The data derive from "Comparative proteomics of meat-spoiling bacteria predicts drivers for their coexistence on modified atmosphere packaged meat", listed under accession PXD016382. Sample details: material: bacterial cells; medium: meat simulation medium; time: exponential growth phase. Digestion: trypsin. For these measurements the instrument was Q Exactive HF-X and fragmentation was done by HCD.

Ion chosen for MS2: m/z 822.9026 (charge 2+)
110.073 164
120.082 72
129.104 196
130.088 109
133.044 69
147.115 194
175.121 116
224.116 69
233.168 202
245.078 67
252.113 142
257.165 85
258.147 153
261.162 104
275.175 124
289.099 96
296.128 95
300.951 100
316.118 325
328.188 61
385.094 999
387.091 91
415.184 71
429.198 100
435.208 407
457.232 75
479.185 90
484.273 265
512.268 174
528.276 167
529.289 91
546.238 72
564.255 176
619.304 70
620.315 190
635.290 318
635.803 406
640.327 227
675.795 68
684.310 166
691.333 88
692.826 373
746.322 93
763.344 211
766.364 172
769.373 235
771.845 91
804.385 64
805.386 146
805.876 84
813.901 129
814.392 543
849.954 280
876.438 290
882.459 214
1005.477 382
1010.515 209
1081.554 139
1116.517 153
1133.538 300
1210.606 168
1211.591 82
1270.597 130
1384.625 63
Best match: LFNHQELQAEC[+57.0215]QK (confidence 99%)
Elemental formula: C70H109N21O23S; Theoretical neutral mass: 1643.7726 Da; Mass error: +11.0 ppm; Share of listed intensity explained: 68%; Bonds covered: 12 of 12; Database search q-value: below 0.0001; Protein: Chromosome partition protein Smc (smc, A0A7Z8CXQ5); Protein positions: 452-464; Species: Carnobacterium divergens; Observed mass: 1643.791 Da; Residues whose order the peaks leave open: none
Peaks accounted for:
m/z 147.12: y1 +K
m/z 275.18: y2 +Q
m/z 435.21: y3 +C[+57.0215]
m/z 564.26: y4 +E
m/z 635.29: y5 +A
m/z 763.34: y6 +Q
m/z 876.44: y7 +L
m/z 1005.48: y8 +E
m/z 1133.54: y9 +Q
m/z 1270.60: y10 +H
m/z 635.80: y10++
m/z 692.83: y11++ +N
m/z 766.36: y12++ +F
m/z 261.16: b2 +LF
m/z 512.27: b4 +NH
m/z 640.33: b5 +Q
m/z 769.37: b6 +E
m/z 882.46: b7 +L
m/z 1010.52: b8 +Q
m/z 1081.55: b9 +A
m/z 1210.61: b10 +E
m/z 129.10: y1-H2O
m/z 130.09: y1-NH3
m/z 257.17: y2-H2O
m/z 258.15: y2-NH3
m/z 546.24: y4-H2O
m/z 746.32: y6-NH3
m/z 1116.52: y9-NH3
m/z 684.31: y11-NH3++
m/z 233.17: a2
m/z 484.27: a4
m/z 813.90: precursor-H2O++
m/z 814.39: precursor-NH3++
m/z 224.12: int(NH-CO)
m/z 252.11: int(NH)
m/z 289.10: int(C[+57.0215]Q)
m/z 110.07: imm. H
m/z 120.08: imm. F
m/z 133.04: imm. C(cam)